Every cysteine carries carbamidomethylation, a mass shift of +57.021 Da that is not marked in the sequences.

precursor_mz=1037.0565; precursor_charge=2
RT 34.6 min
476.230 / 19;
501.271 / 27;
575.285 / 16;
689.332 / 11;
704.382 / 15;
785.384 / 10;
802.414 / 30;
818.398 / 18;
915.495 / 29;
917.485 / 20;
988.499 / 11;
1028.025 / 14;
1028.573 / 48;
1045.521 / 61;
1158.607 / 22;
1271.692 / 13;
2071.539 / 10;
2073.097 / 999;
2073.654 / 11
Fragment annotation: precursor 2073.097, y10 1045.521, b7 802.414, b8 915.495, y4 501.271, y11 1158.607, y7 818.398, b5 575.285, y12 1271.692, y9 988.499, b6 689.332, b7-NH3 785.384
Candidate sequences:
1. SPYQVNLLIGAVDTTPEQK | high, 90%
Modifications: none
Mass error: +9.4 ppm
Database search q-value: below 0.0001
Order not shown by the fragments: S1-V5, A11-V12, D13-T15, P16-K19

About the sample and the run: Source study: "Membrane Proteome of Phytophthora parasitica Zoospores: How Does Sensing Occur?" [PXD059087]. Sampled organism(s): Phytophthora nicotianae. Experimental condition: material: zoospore flagella membrane fraction; time: zoospore stage; medium: V8 liquid medium, then 2% water agar for 7 days, zoospores released in water; extract: membrane-enriched (Mem-PER), SDS-PAGE gel band in-gel tryptic digest. For digestion, trypsin was used. MS used: timsTOF Pro.